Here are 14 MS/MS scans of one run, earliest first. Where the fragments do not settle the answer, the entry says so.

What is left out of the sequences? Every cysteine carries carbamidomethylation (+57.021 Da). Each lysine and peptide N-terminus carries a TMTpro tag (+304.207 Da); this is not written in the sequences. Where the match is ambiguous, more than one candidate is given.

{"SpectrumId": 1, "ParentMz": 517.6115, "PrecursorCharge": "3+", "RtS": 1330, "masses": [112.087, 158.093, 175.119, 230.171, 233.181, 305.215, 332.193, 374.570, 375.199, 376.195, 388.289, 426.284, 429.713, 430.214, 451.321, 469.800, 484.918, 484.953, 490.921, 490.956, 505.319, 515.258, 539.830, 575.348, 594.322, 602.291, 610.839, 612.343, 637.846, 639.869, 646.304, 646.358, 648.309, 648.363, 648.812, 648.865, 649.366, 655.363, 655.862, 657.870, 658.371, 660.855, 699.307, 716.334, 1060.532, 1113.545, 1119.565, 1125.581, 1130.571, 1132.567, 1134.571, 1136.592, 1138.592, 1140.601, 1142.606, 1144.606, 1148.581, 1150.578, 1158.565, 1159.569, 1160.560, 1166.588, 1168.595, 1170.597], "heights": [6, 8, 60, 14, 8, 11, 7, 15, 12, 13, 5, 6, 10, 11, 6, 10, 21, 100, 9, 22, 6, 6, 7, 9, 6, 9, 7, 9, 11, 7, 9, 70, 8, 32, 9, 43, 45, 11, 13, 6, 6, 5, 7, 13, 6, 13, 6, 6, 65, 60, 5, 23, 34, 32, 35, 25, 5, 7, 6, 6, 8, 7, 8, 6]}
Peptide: KNSAS[Phospho]AER
Reliability: near certain, 99%
Monoisotopic mass: 1549.8111 Da | Cleavages seen: 5 of 7
Matched peaks: imm. R-NH3 at 112.087, y1-NH3 at 158.093, y1 at 175.119, whole tag at 305.215, y3 at 375.199, b2^2 at 426.284, b3^2 at 469.800, prec-H3PO4^3 at 484.953, b4^2 at 505.319, y5-H3PO4 at 515.258, b5-H3PO4^2 at 539.830, b6-H3PO4^2 at 575.348, y6-H3PO4 at 602.291, b7-H3PO4^2 at 639.869, y7-H3PO4 at 716.334

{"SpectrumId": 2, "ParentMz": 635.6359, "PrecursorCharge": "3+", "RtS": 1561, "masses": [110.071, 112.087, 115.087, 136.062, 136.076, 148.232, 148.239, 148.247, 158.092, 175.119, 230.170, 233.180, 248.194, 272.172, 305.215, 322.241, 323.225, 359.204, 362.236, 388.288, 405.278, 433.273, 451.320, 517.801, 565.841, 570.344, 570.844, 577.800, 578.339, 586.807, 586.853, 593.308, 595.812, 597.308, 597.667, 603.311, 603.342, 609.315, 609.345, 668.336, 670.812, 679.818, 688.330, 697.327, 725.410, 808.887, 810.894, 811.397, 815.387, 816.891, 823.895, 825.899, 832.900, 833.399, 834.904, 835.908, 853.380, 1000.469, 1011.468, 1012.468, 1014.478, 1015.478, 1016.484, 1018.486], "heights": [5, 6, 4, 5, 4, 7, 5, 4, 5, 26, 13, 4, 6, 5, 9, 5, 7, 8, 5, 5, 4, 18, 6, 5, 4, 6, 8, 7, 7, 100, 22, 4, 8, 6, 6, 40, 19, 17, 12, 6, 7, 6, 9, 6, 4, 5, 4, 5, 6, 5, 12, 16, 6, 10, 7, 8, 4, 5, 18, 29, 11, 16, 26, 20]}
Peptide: GAPPGNRSS[Phospho]ASGYGSR
Reliability: toss-up, 45%
Next best: GAPPGNRS[Phospho]SASGYGSR - long shot, 35%
Matched peaks for the leading candidate: imm. R-NH3 at 112.087, imm. Y at 136.076, y1-NH3 at 158.092, y1 at 175.119, whole tag at 305.215, b1 at 362.236, a2 at 405.278, b2 at 433.273, y7 at 697.327, b15-H3PO4^2 at 816.891, y9-H3PO4 at 853.380

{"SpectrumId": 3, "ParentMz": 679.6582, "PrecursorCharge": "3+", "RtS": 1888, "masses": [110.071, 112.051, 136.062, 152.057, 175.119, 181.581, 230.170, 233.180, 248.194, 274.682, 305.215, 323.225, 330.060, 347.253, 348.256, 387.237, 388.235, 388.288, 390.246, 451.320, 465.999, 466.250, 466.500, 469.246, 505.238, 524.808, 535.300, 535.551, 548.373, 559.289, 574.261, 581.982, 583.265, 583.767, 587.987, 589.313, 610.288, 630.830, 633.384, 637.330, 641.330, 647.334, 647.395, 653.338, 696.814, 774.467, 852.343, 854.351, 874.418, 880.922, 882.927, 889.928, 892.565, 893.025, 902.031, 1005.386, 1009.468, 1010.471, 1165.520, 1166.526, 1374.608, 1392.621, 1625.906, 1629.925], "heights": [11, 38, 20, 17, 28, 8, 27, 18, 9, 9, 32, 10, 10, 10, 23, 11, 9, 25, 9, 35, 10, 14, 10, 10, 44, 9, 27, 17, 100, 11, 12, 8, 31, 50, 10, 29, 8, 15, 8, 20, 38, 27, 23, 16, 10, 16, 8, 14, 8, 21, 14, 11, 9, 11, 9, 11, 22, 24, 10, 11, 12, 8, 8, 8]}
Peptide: GRSECDSS[Phospho]PEPK
Reliability: likely, 75%
Next best: GRSECDS[Phospho]SPEPK - long shot, 15%
Matched peaks for the leading candidate: whole tag at 305.215, y1 at 451.320, b6^2 at 505.238, y2 at 548.373, b8-H3PO4^2 at 583.265, y4 at 774.467, b6 at 1009.468, b6 iso1 at 1010.471, b8-H3PO4 at 1165.520, b8-H3PO4 iso1 at 1166.526

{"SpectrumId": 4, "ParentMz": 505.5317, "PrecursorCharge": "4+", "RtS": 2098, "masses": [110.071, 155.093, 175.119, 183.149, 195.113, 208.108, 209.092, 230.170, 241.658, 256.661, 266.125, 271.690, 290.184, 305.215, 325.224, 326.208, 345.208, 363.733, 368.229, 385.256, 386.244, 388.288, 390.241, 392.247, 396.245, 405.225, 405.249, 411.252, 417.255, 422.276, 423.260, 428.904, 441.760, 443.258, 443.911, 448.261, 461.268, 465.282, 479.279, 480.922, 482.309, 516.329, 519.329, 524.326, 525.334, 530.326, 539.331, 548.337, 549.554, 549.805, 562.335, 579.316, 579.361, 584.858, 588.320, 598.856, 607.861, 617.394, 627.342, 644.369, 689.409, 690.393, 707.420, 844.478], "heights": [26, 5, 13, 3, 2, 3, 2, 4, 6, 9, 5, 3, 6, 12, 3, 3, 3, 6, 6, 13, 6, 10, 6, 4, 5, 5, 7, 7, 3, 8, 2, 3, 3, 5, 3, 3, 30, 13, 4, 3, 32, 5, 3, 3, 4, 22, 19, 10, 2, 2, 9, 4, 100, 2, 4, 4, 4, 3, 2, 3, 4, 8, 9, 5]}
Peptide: SSPS[Phospho]KHQPPPIR
Reliability: likely, 65%
Next best: SS[Phospho]PSKHQPPPIR - long shot, 30%
Matched peaks for the leading candidate: imm. H at 110.071, y1 at 175.119, internal PP at 195.113, y4^2 at 241.658, internal HQ at 266.125, y5^2 at 290.184, whole tag at 305.215, y3-NH3 at 368.229, y3 at 385.256, b1 at 392.247, internal PPPI at 405.249, b2-H2O at 461.268, y4-NH3 at 465.282, b2 at 479.279, b7^3 at 480.922, y4 at 482.309, b5-H3PO4^2 at 539.331, a3 at 548.337, y5-NH3 at 562.335, b5-H2O^2 at 579.316, y5 at 579.361, b5^2 at 588.320, b6-H3PO4^2 at 607.861, y6-NH3 at 690.393, y6 at 707.420, y7 at 844.478

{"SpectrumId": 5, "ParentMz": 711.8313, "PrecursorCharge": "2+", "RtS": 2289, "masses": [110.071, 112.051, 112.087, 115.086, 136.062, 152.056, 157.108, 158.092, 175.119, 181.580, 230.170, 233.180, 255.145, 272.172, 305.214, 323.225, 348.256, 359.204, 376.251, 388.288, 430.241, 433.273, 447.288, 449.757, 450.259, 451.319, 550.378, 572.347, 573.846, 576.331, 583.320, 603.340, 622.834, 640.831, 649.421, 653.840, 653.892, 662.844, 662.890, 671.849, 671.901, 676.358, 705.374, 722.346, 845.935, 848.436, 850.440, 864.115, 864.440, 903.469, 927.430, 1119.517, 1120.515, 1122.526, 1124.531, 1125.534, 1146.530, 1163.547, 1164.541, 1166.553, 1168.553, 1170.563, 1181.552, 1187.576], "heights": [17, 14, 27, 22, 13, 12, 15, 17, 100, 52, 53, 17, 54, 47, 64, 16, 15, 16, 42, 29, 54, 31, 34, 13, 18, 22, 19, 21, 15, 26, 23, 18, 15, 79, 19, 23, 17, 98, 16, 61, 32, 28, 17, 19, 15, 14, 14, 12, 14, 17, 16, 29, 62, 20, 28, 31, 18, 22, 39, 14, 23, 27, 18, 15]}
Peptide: QTS[Phospho]YEASPR
Reliability: toss-up, 60%
Next best: QT[Phospho]SYEASPR - long shot, 35%
Matched peaks for the leading candidate: imm. R-NH3 at 112.087, y1-H2O at 157.108, y1-NH3 at 158.092, y1 at 175.119, y2-NH3 at 255.145, y2 at 272.172, whole tag at 305.214, y3 at 359.204, y4 at 430.241, b1 at 433.273, b3-H3PO4 at 603.340, prec-H3PO4^2 at 662.844, y6 at 722.346

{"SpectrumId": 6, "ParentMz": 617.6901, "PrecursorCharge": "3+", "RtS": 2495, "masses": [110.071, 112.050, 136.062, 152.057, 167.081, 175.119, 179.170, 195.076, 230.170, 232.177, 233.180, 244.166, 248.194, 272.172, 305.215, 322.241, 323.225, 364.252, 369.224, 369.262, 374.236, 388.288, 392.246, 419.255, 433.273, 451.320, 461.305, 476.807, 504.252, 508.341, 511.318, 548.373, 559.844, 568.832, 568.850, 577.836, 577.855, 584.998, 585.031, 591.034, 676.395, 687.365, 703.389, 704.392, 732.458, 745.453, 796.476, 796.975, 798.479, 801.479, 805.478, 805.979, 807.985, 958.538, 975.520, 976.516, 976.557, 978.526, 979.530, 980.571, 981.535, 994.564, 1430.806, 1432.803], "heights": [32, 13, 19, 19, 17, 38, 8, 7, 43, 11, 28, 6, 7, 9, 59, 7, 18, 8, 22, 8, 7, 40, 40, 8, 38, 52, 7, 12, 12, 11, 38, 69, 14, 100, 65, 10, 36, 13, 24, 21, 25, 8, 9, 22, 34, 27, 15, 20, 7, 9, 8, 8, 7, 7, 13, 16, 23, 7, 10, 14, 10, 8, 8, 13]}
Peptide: KSQS[Phospho]PSPK
Reliability: near certain, 99%
Monoisotopic mass: 1850.0485 Da | Cleavages seen: 5 of 7
Matched peaks: whole tag at 305.215, b1^2 at 369.262, y1 at 451.320, b3^2 at 476.807, b4-H3PO4^2 at 511.318, y2 at 548.373, b5-H3PO4^2 at 559.844, prec-H3PO4^3 at 585.031, y4 at 732.458, y5-H3PO4 at 801.479

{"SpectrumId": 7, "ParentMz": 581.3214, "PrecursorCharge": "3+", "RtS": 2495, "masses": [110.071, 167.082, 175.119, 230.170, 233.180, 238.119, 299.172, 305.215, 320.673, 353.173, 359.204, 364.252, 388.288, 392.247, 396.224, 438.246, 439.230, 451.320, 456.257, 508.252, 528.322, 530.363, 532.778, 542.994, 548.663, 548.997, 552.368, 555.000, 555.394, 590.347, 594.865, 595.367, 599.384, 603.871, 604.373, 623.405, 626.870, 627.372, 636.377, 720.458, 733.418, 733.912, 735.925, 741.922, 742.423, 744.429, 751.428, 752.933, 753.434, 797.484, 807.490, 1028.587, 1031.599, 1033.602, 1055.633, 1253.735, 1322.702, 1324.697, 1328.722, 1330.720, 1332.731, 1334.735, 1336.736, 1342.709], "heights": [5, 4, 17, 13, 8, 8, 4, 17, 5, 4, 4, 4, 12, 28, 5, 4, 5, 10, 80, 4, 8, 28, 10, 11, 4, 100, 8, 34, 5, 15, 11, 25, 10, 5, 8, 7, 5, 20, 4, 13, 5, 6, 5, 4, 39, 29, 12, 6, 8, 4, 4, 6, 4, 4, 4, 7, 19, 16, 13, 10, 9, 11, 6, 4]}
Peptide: SPTPKS[Phospho]PPSR
Reliability: near certain, 99%
Monoisotopic mass: 1740.9421 Da | Cleavages seen: 5 of 9
Matched peaks: y1 at 175.119, whole tag at 305.215, y3 at 359.204, a1 at 364.252, b1 at 392.247, y4-H2O at 438.246, y4-NH3 at 439.230, y4 at 456.257, prec-H3PO4^3 at 548.663, b3 at 590.347, b6-H3PO4^2 at 594.865, y9-H3PO4^2 at 626.870

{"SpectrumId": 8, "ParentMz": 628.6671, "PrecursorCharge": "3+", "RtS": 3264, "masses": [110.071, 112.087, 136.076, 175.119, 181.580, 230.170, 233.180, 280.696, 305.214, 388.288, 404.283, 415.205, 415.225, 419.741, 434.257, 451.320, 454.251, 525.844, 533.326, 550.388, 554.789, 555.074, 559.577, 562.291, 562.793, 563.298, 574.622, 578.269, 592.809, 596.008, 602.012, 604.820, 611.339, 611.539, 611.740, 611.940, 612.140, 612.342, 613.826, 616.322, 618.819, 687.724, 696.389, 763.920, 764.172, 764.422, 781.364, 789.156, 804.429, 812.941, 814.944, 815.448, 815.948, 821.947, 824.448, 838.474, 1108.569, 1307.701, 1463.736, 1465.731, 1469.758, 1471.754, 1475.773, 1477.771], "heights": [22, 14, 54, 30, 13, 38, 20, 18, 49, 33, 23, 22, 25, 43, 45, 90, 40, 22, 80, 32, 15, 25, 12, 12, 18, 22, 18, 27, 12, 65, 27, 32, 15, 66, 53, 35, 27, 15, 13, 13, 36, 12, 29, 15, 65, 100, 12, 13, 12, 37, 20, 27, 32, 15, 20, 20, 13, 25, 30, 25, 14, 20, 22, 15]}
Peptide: VRYDS[Phospho]SNQVK
Reliability: very likely, 95%
Monoisotopic mass: 1882.9799 Da | Cleavages seen: 5 of 9
Matched peaks: imm. R-NH3 at 112.087, imm. Y at 136.076, b2^2 at 280.696, whole tag at 305.214, b1 at 404.283, b4^2 at 419.741, y1 at 451.320, b5-H3PO4^2 at 454.251, y2 at 550.388, b7-H3PO4^2 at 554.789, prec-H3PO4^3 at 596.008, y8-H3PO4^2 at 613.826, b8-H3PO4^2 at 618.819, b4 at 838.474, b7-H3PO4 at 1108.569

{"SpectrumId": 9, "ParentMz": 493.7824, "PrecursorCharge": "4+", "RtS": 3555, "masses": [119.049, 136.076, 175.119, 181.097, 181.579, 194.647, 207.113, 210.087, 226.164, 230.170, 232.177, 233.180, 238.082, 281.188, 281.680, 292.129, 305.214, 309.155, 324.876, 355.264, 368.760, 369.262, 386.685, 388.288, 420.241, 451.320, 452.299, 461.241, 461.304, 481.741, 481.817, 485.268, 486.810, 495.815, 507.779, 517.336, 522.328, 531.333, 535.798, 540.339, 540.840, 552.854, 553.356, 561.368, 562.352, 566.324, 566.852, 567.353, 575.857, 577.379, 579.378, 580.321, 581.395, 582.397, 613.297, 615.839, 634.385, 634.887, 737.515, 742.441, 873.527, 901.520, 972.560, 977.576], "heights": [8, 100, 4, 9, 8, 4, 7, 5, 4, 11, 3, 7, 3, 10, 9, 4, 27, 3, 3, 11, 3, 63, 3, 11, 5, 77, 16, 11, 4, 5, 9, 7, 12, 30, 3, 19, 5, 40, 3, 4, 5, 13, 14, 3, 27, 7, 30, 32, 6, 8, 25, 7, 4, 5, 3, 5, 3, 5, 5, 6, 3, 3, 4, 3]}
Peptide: KPS[Phospho]SAAYQK
Reliability: likely, 70%
Next best: KPSS[Phospho]AAYQK - long shot, 25%
Matched peaks for the leading candidate: imm. Y at 136.076, y1^2 at 226.164, y2-NH3^2 at 281.680, internal YQ at 292.129, whole tag at 305.214, b1^2 at 369.262, y1 at 451.320, b3-H3PO4^2 at 452.299, b4-H3PO4^2 at 495.815, b5-H3PO4^2 at 531.333, b4-H2O^2 at 535.798, y2-H2O at 561.368, y2-NH3 at 562.352, b6-H3PO4^2 at 566.852, b6-H3PO4^2 iso1 at 567.353, y2 at 579.378, b5^2 at 580.321, b6^2 at 615.839, b1 at 737.515, y3 at 742.441

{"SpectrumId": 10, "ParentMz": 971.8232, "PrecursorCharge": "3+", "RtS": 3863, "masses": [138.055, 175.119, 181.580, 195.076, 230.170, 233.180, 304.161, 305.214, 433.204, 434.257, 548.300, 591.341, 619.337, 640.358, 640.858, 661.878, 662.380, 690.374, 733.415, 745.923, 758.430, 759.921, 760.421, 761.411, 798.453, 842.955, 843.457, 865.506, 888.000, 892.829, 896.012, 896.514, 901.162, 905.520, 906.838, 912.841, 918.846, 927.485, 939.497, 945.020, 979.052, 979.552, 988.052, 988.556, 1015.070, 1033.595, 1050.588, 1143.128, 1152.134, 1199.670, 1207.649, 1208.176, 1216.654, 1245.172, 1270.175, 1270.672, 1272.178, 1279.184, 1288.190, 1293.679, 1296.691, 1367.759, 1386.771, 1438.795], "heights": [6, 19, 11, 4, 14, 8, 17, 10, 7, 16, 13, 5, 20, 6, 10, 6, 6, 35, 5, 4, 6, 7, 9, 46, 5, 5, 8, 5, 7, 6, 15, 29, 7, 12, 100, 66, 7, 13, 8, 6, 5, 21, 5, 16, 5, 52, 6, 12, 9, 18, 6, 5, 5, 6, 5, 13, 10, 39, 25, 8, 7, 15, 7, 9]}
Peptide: ENAAAPS[Phospho]PVRAPAPS[Phospho]PAKEER
Reliability: near certain, 99%
Monoisotopic mass: 2912.4444 Da | Cleavages seen: 10 of 20
Matched peaks: y1 at 175.119, y2 at 304.161, whole tag at 305.214, y3 at 433.204, b1 at 434.257, b2 at 548.300, a3 at 591.341, b3 at 619.337, b10-H3PO4^2 at 640.358, b10-H3PO4^2 iso1 at 640.858, a4 at 662.380, b4 at 690.374, a5 at 733.415, b13-H3PO4^2 at 759.921, b13-H3PO4^2 iso1 at 760.421, b5 at 761.411, y4 at 865.506, y14-H3PO4^2 at 896.012, y14-H3PO4^2 iso1 at 896.514, b7-H3PO4 at 927.485, y6 at 1033.595, y8-H3PO4 at 1199.670, y10-H3PO4 at 1367.759, y11-H3PO4 at 1438.795

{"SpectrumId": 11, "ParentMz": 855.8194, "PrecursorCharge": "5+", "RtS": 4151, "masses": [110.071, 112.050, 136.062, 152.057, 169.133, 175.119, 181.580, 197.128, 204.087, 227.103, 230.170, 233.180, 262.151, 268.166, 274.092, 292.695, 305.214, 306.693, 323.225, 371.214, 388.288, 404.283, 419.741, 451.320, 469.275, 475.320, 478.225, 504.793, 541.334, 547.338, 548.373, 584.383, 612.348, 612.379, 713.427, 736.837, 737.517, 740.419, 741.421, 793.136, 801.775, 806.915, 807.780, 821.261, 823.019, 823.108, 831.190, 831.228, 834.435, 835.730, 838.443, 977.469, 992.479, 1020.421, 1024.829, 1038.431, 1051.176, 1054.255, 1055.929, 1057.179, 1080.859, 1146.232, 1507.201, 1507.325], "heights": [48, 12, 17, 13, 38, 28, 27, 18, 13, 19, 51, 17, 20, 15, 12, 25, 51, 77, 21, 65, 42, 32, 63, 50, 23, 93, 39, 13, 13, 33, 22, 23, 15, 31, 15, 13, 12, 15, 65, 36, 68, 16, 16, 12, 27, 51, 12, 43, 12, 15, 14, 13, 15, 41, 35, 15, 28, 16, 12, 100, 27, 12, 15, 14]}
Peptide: VAHEPVAPPEDKESESEAKVDGETAS[Phospho]DSESR
Reliability: long shot, 35%
Next best: VAHEPVAPPEDKESESEAKVDGET[Phospho]ASDSESR - long shot, 30%; VAHEPVAPPEDKESES[Phospho]EAKVDGETASDSESR - long shot, 20%
Matched peaks for the leading candidate: imm. H at 110.071, y1 at 175.119, y2 at 262.151, internal PVA at 268.166, whole tag at 305.214, b3^2 at 306.693, b4^2 at 371.214, b1 at 404.283, b5^2 at 419.741, b6^2 at 469.275, b2 at 475.320, y4 at 478.225, b7^2 at 504.793, a3 at 584.383, b3 at 612.379, a4 at 713.427, b4 at 741.421, y16-H3PO4^2 at 977.469, y10-H3PO4 at 1020.421

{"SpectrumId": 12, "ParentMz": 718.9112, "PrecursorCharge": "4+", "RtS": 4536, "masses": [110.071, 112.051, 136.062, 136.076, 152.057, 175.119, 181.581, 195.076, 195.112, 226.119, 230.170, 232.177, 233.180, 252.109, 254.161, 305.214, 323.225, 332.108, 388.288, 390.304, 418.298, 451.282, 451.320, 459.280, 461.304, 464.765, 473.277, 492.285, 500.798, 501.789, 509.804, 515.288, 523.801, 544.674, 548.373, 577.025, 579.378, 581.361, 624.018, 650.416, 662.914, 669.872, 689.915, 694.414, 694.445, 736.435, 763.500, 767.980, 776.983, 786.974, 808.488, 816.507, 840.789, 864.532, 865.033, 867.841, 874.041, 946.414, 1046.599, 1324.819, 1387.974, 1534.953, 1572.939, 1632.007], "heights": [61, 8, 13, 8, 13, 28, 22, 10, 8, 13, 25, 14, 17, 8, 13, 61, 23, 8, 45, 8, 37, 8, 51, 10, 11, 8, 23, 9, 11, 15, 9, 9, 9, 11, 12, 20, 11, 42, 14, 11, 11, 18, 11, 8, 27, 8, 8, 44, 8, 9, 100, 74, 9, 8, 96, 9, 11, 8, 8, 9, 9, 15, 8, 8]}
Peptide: LYINHTPPPLSKS[Phospho]KER
Reliability: toss-up, 55%
Next best: LYINHTPPPLS[Phospho]KSKER - toss-up, 40%
Matched peaks for the leading candidate: imm. H at 110.071, imm. Y at 136.076, y1 at 175.119, internal PP at 195.112, internal NH at 252.109, whole tag at 305.214, a1 at 390.304, b1 at 418.298, b5-NH3^2 at 464.765, b5^2 at 473.277, b6-NH3^2 at 515.288, b6^2 at 523.801, b2 at 581.361, y6-H3PO4^2 at 662.914, prec-H3PO4^4 at 694.414, b3 at 694.445, y8-H3PO4^2 at 767.980, b4 at 808.488, y9-H3PO4^2 at 816.507, y10-H3PO4^2 at 865.033, b6 at 1046.599, y6-H3PO4 at 1324.819, y8-H3PO4 at 1534.953, y9-H3PO4 at 1632.007

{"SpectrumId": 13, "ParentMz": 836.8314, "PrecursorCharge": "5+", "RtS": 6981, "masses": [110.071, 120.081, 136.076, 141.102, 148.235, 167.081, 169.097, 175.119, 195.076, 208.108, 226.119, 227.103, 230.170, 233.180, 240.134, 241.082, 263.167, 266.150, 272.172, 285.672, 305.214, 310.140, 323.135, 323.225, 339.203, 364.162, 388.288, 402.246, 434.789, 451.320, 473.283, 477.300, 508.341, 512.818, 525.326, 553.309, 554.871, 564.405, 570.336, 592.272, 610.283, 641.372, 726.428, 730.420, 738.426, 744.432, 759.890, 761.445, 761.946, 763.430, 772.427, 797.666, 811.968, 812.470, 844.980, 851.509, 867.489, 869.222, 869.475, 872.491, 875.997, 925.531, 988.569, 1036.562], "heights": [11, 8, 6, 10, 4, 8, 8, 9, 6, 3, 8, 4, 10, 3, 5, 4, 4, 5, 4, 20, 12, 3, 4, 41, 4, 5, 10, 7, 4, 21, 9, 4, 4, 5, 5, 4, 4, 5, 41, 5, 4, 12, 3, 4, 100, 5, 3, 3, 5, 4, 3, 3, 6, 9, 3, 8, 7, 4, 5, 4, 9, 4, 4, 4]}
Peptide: SS[Phospho]PQLDPLRKS[Phospho]PTMEQAVQTASAHLPAPAAVGR
Reliability: long shot, 30%
Next best: S[Phospho]S[Phospho]PQLDPLRKSPTMEQAVQTASAHLPAPAAVGR - long shot, 20%; SS[Phospho]PQLDPLRKSPTMEQAVQTAS[Phospho]AHLPAPAAVGR - long shot, 15%; SS[Phospho]PQLDPLRKSPTMEQAVQT[Phospho]ASAHLPAPAAVGR - long shot, 5%
Matched peaks for the leading candidate: imm. H at 110.071, internal PA-CO at 141.102, internal PA at 169.097, y1 at 175.119, internal PQ at 226.119, internal APA at 240.134, internal PAP at 266.150, y6^2 at 285.672, whole tag at 305.214, internal PQL at 339.203, y4 at 402.246, y5 at 473.283, y6-NH3 at 553.309, y6 at 570.336, y7 at 641.372, y8 at 738.426, y9 at 851.509, y10 at 988.569

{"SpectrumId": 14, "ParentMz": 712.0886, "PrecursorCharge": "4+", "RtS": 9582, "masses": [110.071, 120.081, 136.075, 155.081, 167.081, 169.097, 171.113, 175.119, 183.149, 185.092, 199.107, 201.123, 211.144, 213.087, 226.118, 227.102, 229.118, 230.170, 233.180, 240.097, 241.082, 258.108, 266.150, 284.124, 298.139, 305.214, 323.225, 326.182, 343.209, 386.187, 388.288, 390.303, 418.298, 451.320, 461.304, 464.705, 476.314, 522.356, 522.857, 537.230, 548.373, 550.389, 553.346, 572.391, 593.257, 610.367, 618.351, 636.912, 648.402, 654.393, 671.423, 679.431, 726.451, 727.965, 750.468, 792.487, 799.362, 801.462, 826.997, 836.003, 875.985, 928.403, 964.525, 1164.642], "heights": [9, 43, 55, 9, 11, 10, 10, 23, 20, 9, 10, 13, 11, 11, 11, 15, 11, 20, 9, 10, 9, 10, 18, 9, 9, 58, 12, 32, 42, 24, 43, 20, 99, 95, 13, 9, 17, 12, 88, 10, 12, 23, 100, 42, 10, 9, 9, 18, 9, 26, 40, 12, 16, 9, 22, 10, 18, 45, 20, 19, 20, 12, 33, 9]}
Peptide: M[Oxidation]DS[Phospho]YEQEEDIDQIVAEVK
Reliability: very likely, 90%
Monoisotopic mass: 2844.3273 Da | Cleavages seen: 4 of 17
Matched peaks: imm. Y at 136.075, whole tag at 305.214, y1 at 451.320, y2 at 550.389, y3 at 679.431, y4 at 750.468, b4-H3PO4 at 799.362, b5-H3PO4 at 928.403

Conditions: The sample was sourced from Homo sapiens. Experimental condition: material: cortical organoids. Enzyme used for proteolysis: trypsin. Measured on Orbitrap Fusion Lumos (HCD).